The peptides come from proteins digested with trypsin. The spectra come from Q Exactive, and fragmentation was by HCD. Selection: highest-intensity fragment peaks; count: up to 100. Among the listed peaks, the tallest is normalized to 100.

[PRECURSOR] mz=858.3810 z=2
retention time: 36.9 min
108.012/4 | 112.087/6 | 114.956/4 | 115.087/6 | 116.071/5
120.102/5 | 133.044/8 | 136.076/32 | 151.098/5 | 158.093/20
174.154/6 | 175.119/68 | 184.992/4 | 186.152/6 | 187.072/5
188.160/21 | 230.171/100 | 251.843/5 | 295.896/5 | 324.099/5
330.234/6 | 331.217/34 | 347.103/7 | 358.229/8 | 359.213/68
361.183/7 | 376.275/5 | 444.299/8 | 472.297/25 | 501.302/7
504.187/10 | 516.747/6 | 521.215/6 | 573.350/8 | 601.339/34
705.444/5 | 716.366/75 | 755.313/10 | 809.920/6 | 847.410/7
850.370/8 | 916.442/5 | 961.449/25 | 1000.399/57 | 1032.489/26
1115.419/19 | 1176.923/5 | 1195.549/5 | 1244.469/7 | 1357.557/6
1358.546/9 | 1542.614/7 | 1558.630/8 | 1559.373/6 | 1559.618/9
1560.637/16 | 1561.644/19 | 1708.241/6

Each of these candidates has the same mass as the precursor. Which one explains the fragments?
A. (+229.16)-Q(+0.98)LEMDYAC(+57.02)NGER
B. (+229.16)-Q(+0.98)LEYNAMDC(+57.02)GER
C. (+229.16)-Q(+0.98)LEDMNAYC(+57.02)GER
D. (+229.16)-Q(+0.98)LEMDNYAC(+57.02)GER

C ((+229.16)-Q(+0.98)LEDMNAYC(+57.02)GER).

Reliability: very strong
Fragment annotation: 112.09 Imm-R-NH3; 133.04 Imm-C(cam); 136.08 Imm-Y; 158.09 y1-NH3+; 175.12 y1+; 187.07 int GE; 230.17 tag ion; 324.10 int YC(+57.02); 331.22 a1+; 347.10 int C(+57.02)GE; 359.21 b1+; 361.18 y3+; 444.30 a2+; 472.30 b2+; 504.19 y4-NH3+; 521.22 y4+; 573.35 a3+; 601.34 b3+; 716.37 b4+; 755.31 y6+; 847.41 b5+; 961.45 b6+; 1000.40 y8+; 1032.49 b7+; 1115.42 y9+; 1195.55 b8+; 1244.47 y10+; 1357.56 y11+